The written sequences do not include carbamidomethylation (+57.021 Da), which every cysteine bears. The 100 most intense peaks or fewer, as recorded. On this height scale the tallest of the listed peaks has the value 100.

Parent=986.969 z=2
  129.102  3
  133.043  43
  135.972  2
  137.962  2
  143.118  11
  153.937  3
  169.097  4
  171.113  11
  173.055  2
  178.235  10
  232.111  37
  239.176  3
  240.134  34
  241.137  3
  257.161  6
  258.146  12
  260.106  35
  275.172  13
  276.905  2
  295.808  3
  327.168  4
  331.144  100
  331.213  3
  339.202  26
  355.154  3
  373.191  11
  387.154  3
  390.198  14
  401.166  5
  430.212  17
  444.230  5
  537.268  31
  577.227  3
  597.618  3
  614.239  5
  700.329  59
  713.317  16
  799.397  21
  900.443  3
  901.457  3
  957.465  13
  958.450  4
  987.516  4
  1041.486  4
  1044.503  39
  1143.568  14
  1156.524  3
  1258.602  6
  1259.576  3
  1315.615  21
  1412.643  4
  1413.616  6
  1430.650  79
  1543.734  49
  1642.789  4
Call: AVCVLN[+0.9840]GDVSGTVYFDQK (prob. 99%)
Formula: C86H133N21O30S; Monoisotopic mass: 1971.9248 Da; Protein: Superoxide dismutase [Cu-Zn] (LOC113505811, A0A7E5WV88); Location: 5-22; Precursor neutral mass: 1971.923 Da; Stretches of unproven order: A1-V2, Q17-K18
Peak assignments: 331.144 b3, 1430.650 y13, 700.329 y5, 1543.734 y14, 133.043 Imm-C(cam), 1044.503 y9, 232.111 internal VC-28, 260.106 internal VC, 537.268 y4, 799.397 y6, 1315.615 y12, 430.212 b4, 390.198 y3, 1143.568 y10, 957.465 y8, 275.172 y2, 258.146 y2-17, 143.118 a2, 171.113 b2, 373.191 internal CVL, 257.161 y2-18, 1258.602 y11, 1413.616 y13-17, 401.166 internal LN[+0.9840]GD, 1412.643 y13-18, 1642.789 y15, 900.443 y7, 1156.524 b12-18, 387.154 internal N[+0.9840]GDV, 129.102 y1-18, 173.055 internal N[+0.9840]G

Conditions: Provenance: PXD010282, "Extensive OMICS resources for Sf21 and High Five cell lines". The study covers Spodoptera frugiperda and Trichoplusia ni. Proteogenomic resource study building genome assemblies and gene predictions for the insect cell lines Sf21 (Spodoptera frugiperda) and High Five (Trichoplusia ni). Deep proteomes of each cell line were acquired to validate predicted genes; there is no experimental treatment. Digestion was done with trypsin. Charge deconvolution was applied to those fragments whose charge was readable.